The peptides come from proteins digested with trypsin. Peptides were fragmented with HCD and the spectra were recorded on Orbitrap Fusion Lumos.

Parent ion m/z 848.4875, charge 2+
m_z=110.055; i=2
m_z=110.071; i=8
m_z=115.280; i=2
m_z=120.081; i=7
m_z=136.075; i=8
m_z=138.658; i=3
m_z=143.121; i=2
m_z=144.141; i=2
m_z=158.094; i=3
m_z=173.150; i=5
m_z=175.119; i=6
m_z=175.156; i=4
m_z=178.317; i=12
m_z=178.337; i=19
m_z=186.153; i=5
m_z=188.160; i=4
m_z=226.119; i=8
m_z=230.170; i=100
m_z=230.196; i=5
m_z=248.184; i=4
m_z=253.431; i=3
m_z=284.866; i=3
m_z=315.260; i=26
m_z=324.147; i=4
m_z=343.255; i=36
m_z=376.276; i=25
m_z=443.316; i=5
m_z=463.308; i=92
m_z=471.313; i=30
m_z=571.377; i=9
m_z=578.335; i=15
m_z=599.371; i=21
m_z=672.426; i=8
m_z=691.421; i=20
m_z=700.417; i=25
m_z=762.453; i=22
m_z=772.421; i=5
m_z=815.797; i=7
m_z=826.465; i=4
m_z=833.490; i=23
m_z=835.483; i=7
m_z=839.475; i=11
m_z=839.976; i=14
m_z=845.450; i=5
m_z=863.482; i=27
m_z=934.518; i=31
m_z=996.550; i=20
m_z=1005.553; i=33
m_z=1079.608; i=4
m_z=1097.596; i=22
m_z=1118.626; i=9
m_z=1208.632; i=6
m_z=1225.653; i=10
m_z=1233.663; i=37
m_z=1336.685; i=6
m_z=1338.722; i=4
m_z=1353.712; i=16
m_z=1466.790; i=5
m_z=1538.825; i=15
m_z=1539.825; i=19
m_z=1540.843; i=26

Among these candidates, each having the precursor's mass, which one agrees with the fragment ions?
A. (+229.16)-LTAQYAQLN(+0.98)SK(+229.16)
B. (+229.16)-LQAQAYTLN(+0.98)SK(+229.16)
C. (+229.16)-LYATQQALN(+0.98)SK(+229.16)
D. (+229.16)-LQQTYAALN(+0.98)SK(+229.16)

Choice D ((+229.16)-LQQTYAALN(+0.98)SK(+229.16)).

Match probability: 0.99
Assignments: {"136.075": "imm. Y", "230.170": "cleaved tag", "315.260": "a1", "343.255": "b1", "376.276": "y1", "443.316": "a2", "463.308": "y2", "471.313": "b2", "571.377": "a3", "578.335": "y3", "599.371": "b3", "672.426": "a4", "691.421": "y4", "700.417": "b4", "762.453": "y5", "833.490": "y6", "835.483": "a5", "839.475": "p-H2O^2", "839.976": "p-NH3^2", "863.482": "b5", "934.518": "b6", "996.550": "y7", "1005.553": "b7", "1079.608": "y8-H2O", "1097.596": "y8", "1118.626": "b8", "1208.632": "y9-NH3", "1225.653": "y9", "1233.663": "b9", "1336.685": "y10-NH3", "1353.712": "y10"}